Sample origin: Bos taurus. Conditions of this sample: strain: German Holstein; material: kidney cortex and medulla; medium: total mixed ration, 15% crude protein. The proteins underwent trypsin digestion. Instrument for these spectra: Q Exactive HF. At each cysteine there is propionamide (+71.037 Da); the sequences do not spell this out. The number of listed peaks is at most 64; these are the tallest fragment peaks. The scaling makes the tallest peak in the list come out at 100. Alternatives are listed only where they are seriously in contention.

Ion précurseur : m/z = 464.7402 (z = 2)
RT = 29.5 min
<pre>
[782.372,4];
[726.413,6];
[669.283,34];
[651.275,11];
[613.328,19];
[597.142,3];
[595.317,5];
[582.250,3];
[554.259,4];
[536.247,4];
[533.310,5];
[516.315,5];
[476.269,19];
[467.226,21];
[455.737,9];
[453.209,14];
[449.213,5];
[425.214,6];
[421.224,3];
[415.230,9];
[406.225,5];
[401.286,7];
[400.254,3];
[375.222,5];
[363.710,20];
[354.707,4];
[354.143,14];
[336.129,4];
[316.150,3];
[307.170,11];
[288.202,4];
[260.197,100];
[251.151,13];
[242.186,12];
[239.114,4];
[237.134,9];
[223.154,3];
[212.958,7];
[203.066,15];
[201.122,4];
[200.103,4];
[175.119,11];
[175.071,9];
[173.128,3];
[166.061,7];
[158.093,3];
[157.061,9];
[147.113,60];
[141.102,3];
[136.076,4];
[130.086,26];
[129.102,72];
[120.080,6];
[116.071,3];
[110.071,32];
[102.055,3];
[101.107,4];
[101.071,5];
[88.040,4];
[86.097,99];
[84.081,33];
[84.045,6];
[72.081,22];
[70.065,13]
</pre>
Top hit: SDLHTDLK
Reliability: high
Modified residues: none
Error: -0.3 ppm
Backbone bonds with an ion: 7 of 7
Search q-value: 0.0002
Neutral mass: 927.466 Da
Cleavage: one end was not made by the enzyme
Stretches of unproven order: none
Fragment assignments:
imm. K-NH3	84.08
imm. L/I	86.10
imm. D	88.04
imm. K	101.11
imm. H	110.07
y1-H2O	129.10
y1-NH3	130.09
y1	147.11
a2	175.07
b2	203.07
internal LH-CO	223.15
internal HT	239.11
y2-H2O	242.19
internal LH	251.15
y2	260.20
y5²⁺	307.17
b3	316.15
internal HTD-H2O	336.13
internal HTD	354.14
y6-H2O²⁺	354.71
y6²⁺	363.71
y3	375.22
y7²⁺	421.22
a4	425.21
b4	453.21
prec-H2O²⁺	455.74
internal DLHT	467.23
y4	476.27
b5-H2O	536.25
b5	554.26
y5-H2O	595.32
y5	613.33
b6-H2O	651.28
b6	669.28
y6	726.41
b7	782.37